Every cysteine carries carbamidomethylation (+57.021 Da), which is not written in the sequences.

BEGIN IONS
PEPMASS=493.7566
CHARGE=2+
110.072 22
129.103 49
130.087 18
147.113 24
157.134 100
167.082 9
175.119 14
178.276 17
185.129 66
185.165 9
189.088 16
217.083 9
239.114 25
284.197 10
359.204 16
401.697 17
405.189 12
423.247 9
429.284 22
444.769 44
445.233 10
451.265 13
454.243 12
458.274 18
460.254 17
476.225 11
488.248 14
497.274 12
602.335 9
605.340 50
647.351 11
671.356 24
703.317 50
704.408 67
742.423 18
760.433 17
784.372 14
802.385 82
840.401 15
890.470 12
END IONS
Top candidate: unknown

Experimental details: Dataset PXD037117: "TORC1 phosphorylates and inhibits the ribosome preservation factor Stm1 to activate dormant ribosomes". Species listed for the study: Saccharomyces cerevisiae and Homo sapiens. The sample: extract: phosphopeptides (Fe(III)-IMAC enrichment). Measured on Orbitrap Fusion Lumos.